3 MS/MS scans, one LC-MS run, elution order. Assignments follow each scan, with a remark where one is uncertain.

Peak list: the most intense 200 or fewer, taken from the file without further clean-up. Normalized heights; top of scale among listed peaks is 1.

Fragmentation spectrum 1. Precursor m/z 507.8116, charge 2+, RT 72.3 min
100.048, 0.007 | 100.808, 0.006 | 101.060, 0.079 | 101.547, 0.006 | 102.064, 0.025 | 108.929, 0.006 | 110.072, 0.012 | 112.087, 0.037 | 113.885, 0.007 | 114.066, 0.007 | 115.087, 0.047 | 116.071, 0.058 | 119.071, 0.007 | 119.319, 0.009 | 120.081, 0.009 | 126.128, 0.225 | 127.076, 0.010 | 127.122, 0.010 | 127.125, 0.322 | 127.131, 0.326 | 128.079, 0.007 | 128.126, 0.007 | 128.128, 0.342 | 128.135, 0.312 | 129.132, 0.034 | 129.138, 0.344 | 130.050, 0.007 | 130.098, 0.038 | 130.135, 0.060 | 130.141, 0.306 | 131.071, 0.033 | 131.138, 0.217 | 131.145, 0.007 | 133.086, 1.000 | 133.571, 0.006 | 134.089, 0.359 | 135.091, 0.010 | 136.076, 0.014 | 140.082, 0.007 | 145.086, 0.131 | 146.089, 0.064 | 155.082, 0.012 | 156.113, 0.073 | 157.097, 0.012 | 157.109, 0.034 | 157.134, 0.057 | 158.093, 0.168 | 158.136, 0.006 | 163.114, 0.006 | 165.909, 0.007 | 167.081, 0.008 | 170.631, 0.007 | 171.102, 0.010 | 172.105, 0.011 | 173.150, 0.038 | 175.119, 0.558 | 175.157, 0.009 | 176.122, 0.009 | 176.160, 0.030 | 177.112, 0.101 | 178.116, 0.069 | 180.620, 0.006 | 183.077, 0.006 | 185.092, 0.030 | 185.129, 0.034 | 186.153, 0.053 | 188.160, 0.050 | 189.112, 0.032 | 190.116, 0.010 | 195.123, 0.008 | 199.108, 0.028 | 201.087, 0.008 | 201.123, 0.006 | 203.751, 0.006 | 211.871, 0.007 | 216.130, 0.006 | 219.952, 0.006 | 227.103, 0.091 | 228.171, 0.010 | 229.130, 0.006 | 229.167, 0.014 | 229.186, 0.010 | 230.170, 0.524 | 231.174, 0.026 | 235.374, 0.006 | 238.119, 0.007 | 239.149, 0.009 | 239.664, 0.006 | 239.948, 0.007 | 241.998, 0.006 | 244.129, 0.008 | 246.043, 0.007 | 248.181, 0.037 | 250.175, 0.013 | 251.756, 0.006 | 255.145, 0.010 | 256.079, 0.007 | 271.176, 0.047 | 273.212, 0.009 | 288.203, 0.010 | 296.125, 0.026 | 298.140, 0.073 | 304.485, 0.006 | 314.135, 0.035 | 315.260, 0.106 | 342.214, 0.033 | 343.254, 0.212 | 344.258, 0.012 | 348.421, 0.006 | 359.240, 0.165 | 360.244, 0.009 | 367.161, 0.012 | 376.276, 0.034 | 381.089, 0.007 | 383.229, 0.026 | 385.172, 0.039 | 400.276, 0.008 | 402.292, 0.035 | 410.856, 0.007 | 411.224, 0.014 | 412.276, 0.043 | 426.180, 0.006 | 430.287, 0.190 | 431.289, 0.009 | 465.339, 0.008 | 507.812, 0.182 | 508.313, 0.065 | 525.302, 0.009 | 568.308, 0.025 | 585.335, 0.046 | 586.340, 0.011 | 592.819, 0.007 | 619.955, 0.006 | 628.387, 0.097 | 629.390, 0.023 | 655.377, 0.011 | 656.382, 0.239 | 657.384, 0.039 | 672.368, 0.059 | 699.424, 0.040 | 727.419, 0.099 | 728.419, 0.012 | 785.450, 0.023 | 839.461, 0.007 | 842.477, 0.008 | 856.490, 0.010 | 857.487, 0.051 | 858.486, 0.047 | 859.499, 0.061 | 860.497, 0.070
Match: [+229.1629]-LSPEALR 70%
Peak labels:
Imm-R-NH3: 112.09
tag reporter: 126.13
tag reporter: 127.12
tag reporter: 127.13
tag reporter: 127.13
tag reporter: 128.13
tag reporter: 128.13
tag reporter: 128.14
tag reporter: 129.13
tag reporter: 129.14
tag reporter: 130.14
tag reporter: 130.14
tag reporter: 131.14
tag reporter: 131.15
y_1-H2O: 157.11
y_1-NH3: 158.09
y_1: 175.12
y_1 M+1: 176.12
intact tag: 230.17
intact tag M+1: 231.17
y_2-NH3: 271.18
y_2: 288.20
internal SPE-H2O: 296.13
internal PEA: 298.14
internal SPE: 314.14
a_1: 315.26
y_3-NH3: 342.21
b_1: 343.25
b_1 M+1: 344.26
y_3: 359.24
y_3 M+1: 360.24
internal SPEA: 385.17
a_2: 402.29
internal PEAL: 411.22
b_2-H2O: 412.28
b_2: 430.29
b_2 M+1: 431.29
precursor(2+): 507.81
precursor(2+) M+1: 508.31
y_5-NH3: 568.31
y_5: 585.34
y_5 M+1: 586.34
a_4: 628.39
a_4 M+1: 629.39
b_4: 656.38
b_4 M+1: 657.38
y_6: 672.37
a_5: 699.42
b_5: 727.42
b_5 M+1: 728.42

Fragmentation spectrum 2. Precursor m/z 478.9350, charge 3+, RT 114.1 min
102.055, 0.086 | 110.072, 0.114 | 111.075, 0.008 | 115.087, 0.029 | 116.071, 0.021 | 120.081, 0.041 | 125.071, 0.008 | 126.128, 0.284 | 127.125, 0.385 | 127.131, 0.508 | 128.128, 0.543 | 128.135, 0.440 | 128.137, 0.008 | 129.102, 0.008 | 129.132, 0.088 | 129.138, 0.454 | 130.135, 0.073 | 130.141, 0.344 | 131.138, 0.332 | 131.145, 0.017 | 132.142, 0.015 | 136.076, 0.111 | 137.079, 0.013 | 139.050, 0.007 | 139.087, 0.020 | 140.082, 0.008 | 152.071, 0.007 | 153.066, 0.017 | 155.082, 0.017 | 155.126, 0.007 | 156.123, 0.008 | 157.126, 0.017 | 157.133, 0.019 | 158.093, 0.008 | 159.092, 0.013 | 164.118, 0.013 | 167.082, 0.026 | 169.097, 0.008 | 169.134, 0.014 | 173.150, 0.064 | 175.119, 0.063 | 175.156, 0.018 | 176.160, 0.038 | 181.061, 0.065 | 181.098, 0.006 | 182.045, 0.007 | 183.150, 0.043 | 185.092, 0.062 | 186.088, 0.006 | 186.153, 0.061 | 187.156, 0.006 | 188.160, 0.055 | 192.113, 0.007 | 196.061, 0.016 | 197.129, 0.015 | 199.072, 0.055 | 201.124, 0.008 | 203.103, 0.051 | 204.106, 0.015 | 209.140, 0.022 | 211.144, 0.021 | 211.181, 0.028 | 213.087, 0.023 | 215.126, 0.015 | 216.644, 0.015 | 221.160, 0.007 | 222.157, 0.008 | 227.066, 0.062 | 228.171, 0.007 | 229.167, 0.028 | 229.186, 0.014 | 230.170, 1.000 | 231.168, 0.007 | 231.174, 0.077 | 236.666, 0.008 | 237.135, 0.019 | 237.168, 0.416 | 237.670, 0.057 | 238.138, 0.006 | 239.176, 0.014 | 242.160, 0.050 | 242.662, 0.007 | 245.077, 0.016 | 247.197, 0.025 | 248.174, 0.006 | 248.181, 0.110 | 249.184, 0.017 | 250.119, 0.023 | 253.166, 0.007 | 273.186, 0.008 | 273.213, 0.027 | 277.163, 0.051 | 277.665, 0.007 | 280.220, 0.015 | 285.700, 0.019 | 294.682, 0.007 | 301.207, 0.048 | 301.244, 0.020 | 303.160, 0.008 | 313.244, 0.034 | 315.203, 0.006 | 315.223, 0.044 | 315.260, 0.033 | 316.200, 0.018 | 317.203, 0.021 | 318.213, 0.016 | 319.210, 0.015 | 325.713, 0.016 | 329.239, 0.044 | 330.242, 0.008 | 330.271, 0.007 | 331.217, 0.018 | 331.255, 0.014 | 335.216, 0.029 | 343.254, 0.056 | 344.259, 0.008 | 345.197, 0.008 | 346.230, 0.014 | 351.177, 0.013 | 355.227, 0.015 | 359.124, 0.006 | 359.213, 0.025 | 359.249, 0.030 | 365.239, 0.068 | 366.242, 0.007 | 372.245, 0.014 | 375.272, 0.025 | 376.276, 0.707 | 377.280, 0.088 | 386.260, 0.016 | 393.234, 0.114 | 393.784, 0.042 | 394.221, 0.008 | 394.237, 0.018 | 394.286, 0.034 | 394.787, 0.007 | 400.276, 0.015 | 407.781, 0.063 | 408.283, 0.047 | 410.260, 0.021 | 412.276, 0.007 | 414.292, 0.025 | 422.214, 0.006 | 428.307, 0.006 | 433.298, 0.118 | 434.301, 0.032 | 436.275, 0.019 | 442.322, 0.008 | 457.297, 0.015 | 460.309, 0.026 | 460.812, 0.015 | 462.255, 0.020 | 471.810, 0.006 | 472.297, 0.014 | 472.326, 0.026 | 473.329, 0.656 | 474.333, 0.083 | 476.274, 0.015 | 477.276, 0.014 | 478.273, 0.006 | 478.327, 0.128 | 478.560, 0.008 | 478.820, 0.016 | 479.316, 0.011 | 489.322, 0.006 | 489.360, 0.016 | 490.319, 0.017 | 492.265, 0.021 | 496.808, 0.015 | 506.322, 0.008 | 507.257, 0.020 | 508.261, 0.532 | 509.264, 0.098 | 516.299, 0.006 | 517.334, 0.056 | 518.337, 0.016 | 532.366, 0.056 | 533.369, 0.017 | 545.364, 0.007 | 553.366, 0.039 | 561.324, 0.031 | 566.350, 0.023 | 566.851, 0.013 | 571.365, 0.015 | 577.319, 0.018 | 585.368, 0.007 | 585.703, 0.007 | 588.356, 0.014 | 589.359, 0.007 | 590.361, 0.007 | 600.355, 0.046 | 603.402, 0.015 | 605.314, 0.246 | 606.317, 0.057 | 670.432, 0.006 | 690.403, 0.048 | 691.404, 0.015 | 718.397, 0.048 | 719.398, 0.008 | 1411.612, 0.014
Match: [+229.1629]-YDPLEDPK[+229.1629] 75%
Peak labels:
Imm-E: 102.06
tag reporter: 126.13
tag reporter: 127.13
tag reporter: 127.13
tag reporter: 128.13
tag reporter: 128.14
tag reporter: 128.14
tag reporter: 129.13
tag reporter: 129.14
tag reporter: 130.14
tag reporter: 130.14
tag reporter: 131.14
tag reporter: 131.15
tag reporter M+1: 132.14
Imm-Y: 136.08
Imm-Y M+1: 137.08
internal PL-CO: 183.15
internal DP-CO: 185.09
internal PL: 211.14
internal DP: 213.09
internal ED-H2O: 227.07
intact tag: 230.17
intact tag M+1: 231.17
y_2(2+): 237.17
y_2(2+) M+1: 237.67
internal ED: 245.08
y_3(2+): 294.68
y_1-NH3: 359.25
a_1: 365.24
a_1 M+1: 366.24
y_1: 376.28
y_1 M+1: 377.28
b_1: 393.23
b_1 M+1: 394.24
y_2: 473.33
y_2 M+1: 474.33
b_2: 508.26
b_2 M+1: 509.26
a_3: 577.32
y_3: 588.36
y_3 M+1: 589.36
b_3: 605.31
b_3 M+1: 606.32
a_4: 690.40
a_4 M+1: 691.40
b_4: 718.40
b_4 M+1: 719.40

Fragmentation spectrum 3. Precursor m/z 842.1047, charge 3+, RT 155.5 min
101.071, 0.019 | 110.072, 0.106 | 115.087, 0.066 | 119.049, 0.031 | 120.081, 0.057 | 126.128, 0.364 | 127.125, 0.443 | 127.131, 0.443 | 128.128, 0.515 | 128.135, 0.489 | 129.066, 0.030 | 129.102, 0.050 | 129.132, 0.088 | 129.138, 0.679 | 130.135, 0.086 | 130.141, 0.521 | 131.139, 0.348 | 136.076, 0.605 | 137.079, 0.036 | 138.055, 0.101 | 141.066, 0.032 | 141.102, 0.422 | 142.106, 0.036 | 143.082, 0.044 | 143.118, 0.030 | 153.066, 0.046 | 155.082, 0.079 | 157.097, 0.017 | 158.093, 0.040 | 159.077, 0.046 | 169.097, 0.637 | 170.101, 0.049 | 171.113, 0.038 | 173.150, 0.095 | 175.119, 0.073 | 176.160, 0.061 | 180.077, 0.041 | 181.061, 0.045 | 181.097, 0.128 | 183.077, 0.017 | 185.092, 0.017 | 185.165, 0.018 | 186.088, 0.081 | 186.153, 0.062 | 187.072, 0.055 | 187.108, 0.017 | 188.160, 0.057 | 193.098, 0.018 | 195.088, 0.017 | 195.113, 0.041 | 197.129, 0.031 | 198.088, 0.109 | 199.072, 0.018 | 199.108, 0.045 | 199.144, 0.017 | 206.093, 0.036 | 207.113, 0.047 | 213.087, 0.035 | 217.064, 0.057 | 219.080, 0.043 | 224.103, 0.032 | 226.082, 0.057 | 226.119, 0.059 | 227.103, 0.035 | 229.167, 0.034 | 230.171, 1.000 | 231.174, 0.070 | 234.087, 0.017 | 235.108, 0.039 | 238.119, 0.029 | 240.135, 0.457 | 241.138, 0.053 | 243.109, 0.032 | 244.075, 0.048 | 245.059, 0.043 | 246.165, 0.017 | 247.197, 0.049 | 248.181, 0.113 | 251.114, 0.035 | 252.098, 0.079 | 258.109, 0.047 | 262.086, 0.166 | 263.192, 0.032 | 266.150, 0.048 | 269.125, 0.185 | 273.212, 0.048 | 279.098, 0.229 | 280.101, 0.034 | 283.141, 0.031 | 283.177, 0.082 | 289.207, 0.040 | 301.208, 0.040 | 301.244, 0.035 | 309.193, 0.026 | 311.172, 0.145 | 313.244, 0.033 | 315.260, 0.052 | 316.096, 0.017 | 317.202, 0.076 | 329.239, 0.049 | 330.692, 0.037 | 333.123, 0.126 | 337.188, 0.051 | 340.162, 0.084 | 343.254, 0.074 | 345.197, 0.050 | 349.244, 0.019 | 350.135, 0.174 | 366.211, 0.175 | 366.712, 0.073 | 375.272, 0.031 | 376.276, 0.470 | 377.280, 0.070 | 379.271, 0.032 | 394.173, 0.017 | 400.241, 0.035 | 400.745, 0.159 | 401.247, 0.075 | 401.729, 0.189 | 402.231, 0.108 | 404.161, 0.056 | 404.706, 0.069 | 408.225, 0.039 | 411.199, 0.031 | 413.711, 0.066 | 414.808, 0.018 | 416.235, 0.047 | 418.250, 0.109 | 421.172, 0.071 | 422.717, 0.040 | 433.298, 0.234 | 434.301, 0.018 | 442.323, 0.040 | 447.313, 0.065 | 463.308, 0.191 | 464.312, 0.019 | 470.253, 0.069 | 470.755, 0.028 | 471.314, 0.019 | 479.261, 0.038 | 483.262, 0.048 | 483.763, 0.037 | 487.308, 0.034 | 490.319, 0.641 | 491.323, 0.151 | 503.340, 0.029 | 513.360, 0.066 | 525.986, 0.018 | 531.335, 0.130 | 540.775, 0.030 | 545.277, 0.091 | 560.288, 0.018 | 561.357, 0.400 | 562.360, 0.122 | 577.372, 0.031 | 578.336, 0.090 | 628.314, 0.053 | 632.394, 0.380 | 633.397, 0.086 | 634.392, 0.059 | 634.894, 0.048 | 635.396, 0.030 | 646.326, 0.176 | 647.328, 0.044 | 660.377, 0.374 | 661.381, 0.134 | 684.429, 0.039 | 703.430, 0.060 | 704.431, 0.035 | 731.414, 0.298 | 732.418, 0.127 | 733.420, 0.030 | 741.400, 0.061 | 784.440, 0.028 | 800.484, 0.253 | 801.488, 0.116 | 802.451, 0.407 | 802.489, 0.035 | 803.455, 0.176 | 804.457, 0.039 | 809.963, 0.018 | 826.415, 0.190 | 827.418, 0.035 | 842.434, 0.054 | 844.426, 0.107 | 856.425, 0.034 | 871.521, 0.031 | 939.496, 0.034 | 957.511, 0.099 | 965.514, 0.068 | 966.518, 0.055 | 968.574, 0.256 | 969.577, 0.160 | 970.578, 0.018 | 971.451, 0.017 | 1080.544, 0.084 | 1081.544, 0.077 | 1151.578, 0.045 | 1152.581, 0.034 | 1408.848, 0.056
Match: [+229.1629]-DAETPTLVVGVNQDDYDSK[+229.1629] 90%
Peak labels:
Imm-Q: 101.07
tag reporter: 126.13
tag reporter: 127.13
tag reporter: 127.13
tag reporter: 128.13
tag reporter: 128.14
tag reporter: 129.13
tag reporter: 129.14
tag reporter: 130.14
tag reporter: 130.14
tag reporter: 131.14
Imm-Y: 136.08
Imm-Y M+1: 137.08
intact tag: 230.17
intact tag M+1: 231.17
a_1: 317.20
b_1: 345.20
y_1: 376.28
y_1 M+1: 377.28
b_2: 416.24
y_2: 463.31
y_2 M+1: 464.31
b_3: 545.28
y_3: 578.34
b_4-H2O: 628.31
b_4: 646.33
b_4 M+1: 647.33
y_4: 741.40
b_6-H2O: 826.42
b_6-H2O M+1: 827.42
b_6: 844.43
y_5: 856.43
b_7-H2O: 939.50
b_7: 957.51
y_6: 971.45

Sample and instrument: The sample analysed here came from Emiliania huxleyi. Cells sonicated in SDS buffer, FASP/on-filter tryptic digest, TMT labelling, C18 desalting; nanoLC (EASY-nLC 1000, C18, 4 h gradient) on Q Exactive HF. Digestion: trypsin. MS2 spectra: HCD, acquired on Q Exactive HF.